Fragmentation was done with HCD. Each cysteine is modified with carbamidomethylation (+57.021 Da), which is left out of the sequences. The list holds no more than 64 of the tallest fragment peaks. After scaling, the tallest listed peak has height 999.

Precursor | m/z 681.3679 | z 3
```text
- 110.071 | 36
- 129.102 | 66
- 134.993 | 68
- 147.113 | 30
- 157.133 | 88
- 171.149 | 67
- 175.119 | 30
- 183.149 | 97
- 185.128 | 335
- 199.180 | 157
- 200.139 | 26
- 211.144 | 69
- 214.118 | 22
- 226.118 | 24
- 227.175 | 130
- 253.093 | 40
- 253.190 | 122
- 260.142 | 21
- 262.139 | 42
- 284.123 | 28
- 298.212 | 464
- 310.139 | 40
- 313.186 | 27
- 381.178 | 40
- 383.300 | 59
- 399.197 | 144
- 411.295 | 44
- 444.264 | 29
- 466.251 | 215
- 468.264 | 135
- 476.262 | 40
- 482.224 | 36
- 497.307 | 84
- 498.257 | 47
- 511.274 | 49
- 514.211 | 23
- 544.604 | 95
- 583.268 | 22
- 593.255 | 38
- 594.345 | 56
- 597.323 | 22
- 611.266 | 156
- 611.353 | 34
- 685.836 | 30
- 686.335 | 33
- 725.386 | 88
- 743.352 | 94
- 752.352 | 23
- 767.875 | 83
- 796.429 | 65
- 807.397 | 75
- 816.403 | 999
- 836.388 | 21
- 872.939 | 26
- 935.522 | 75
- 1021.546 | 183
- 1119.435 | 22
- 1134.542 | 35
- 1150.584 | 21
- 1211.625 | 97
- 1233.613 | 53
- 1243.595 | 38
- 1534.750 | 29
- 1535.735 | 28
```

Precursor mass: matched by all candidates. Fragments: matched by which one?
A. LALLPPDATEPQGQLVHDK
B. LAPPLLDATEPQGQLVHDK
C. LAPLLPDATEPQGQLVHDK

Answer: A (LALLPPDATEPQGQLVHDK).

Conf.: very high
Matched peaks:
816.403,y15^2
298.212,b3
185.128,b2
1021.546,b10
199.180,internal LL-28
611.266,internal PPDATE
399.197,y3
227.175,internal LL
183.149,internal LP-28
157.133,a2
767.875,y14^2
807.397,y15-18^2
211.144,internal LP
129.102,y1-18
796.429,y7
383.300,a4
1233.613,y11-18
511.274,y9^2
411.295,b4
262.139,y2
253.093,internal HD
381.178,internal PPDA
310.139,internal PPD
482.224,internal PPDAT
110.071,immonium H
611.353,y5
147.113,y1
1534.750,y14
284.123,internal PDA
872.939,y16^2
226.118,internal PQ
514.211,internal PDATE
1150.584,y10